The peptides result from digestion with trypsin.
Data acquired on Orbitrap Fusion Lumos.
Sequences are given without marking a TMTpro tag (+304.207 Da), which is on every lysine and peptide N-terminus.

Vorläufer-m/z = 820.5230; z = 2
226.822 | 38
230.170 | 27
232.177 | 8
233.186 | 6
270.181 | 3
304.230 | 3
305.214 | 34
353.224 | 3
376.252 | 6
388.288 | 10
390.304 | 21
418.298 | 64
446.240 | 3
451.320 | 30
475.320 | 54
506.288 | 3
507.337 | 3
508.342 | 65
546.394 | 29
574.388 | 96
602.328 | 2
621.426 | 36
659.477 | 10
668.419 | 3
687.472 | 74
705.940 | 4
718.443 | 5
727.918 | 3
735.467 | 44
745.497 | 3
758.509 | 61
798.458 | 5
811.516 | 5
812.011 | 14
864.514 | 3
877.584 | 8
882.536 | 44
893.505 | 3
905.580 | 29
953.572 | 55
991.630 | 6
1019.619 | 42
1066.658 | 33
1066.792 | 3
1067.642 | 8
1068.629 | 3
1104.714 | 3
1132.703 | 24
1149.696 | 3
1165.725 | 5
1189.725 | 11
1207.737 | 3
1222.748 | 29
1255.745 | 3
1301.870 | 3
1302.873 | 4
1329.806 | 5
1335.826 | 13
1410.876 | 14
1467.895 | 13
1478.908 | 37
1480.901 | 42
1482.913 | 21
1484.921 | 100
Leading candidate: LGVIAFNLGK
ID confidence: firm
Could also be: none
Precursor error: -0.2 ppm; Intensity explained: 70%; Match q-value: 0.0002; Stretches of unproven order: none
Labelled peaks:
- y1, 451.320
- y2, 508.342
- y3, 621.426
- y4, 735.467
- y5, 882.536
- y6, 953.572
- y7, 1066.658
- y8, 1165.725
- y9, 1222.748
- b1, 418.298
- b2, 475.320
- b3, 574.388
- b4, 687.472
- b5, 758.509
- b6, 905.580
- b7, 1019.619
- b8, 1132.703
- b9, 1189.725
- y4-NH3, 718.443
- a1, 390.304
- a3, 546.394
- a4, 659.477
- a6, 877.584
- a7, 991.630
- a8, 1104.714
- prec-H2O++, 811.516
- prec-NH3++, 812.011
- internal GVI, 270.181
- internal IAFN, 446.240
- intact tag, 305.214